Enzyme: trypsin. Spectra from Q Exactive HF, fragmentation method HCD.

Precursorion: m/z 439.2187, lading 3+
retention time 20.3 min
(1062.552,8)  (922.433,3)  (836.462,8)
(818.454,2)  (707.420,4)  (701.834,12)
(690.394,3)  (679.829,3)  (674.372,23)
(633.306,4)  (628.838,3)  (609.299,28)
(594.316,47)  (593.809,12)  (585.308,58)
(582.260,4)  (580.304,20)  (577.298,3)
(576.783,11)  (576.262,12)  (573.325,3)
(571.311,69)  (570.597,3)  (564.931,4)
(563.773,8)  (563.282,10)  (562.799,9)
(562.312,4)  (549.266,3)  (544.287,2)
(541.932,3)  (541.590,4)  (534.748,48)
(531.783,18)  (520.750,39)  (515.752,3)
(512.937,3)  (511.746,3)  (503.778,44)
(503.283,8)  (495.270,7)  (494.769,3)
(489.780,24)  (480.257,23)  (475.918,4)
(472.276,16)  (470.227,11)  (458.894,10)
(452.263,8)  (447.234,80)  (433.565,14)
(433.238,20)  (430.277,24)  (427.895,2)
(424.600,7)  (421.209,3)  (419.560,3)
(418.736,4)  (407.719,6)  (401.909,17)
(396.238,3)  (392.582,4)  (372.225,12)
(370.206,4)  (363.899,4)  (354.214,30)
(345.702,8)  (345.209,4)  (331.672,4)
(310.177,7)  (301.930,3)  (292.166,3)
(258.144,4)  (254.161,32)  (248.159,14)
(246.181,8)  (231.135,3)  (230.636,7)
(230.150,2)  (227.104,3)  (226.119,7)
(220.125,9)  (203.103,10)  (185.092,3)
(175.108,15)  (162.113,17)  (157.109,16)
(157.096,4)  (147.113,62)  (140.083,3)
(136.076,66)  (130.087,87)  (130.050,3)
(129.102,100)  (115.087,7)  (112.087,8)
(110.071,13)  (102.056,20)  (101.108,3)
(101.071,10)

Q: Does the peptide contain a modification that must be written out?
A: Yes. Modification entry: acetylation on the N-terminus.

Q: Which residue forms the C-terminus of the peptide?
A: Lysine, K.

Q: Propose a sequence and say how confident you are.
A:
#1 [Acetyl]-SRYGRYGGETK, 99%

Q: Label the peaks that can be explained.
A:
- y(1)-H2O, 129.102
- y(1)-NH3, 130.087
- Imm-Y, 136.076
- y(1), 147.113
- b(9)++, 534.748
- a(1), 102.056
- y(2), 248.159
- b(10)-H2O++, 576.262
- y(10)++, 593.809
- b(8)++, 470.227
- Imm-R-NH3, 112.087
- b(5)++, 331.672
- Imm-K, 101.108
- y(9)++, 515.752
- b(1), 130.050
- y(2)-NH3, 231.135
- y(2)-H2O, 230.150
Likely also present: RPPEEQRLYK, charge 3, m/z 439.24; its peaks: b(2) 254.161, y(2) 310.177, b(4) 480.257, b(5) 609.299, y(5) 707.420, y(6) 836.462, y(8) 1062.552